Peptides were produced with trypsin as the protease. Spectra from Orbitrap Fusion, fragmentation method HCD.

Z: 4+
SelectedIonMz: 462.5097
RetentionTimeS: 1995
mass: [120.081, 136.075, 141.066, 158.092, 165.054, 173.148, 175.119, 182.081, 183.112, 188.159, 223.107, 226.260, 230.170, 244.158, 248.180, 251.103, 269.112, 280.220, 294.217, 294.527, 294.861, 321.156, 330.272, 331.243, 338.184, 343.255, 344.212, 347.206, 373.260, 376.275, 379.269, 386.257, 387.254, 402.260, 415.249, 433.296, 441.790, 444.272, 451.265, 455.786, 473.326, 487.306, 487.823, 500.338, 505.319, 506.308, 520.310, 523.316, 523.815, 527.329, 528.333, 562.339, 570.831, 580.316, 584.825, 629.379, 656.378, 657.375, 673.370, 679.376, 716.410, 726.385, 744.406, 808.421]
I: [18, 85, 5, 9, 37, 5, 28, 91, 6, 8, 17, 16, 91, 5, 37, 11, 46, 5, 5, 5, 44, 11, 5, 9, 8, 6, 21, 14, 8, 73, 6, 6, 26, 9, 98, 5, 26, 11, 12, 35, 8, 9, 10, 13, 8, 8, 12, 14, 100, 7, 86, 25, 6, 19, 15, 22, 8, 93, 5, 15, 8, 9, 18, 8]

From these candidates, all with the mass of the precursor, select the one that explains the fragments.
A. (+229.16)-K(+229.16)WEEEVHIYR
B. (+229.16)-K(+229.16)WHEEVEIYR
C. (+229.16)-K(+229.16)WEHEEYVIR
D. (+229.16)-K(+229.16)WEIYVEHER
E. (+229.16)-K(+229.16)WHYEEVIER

Candidate B. b and y ions that find a matching peak: 5 for A, 12 for B, 8 for C, 3 for D and 4 for E.

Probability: 99%
Interpreted peaks:
ion	m/z
tag ion	230.170
imm. Y	136.075
b3 2+	455.786
y1	175.119
b2 2+	387.254
y4	580.316
y5	679.376
b5 2+	584.825
b4 3+	347.206
y3	451.265
b4 2+	520.310
y2-NH3	321.156
y1-NH3	158.092
y2	338.184
y6	808.421
b1 2+	294.217